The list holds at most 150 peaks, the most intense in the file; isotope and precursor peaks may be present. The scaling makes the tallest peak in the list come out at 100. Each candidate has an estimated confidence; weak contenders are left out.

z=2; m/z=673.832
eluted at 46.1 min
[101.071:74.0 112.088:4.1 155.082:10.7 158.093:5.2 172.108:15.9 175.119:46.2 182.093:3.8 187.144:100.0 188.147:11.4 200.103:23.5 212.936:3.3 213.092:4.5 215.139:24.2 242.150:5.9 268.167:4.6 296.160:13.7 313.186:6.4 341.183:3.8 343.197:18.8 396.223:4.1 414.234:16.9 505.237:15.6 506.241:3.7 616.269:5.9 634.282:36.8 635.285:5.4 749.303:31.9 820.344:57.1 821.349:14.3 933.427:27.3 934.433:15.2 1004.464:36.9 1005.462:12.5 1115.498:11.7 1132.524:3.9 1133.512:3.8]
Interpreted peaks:
101.071 immonium Q
112.088 immonium R-NH3
158.093 y1-NH3
172.108 QA-CO internal
175.119 y1
187.144 a2
188.147 a2 isotope
200.103 QA internal
215.139 b2
242.150 LQ internal
313.186 LQA internal
343.197 b3
396.223 b4-H2O
414.234 b4
505.237 y5
506.241 y5 isotope
616.269 y6-H2O
634.282 y6
635.285 y6 isotope
749.303 y7
820.344 y8
821.349 y8 isotope
933.427 y9
934.433 y9 isotope
1004.464 y10
1005.462 y10 isotope
1115.498 y11-NH3
1132.524 y11
Candidate peptides:
  TLQALADEGSADR: 0.99
Explained intensity: 93%
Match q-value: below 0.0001
Residues whose order the peaks leave open: T1-L2, G9-D12

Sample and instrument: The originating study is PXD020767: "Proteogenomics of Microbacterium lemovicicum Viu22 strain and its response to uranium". The material is from Microbacterium sp. LEw-1055. Proteins separated by SDS-PAGE, bands sliced and digested with trypsin; peptides analysed by nanoLC-MS/MS on a Q Exactive HF with a 180-min gradient. The sample: strain: Viu22. The proteins had been digested by trypsin. These spectra were measured on Q Exactive HF.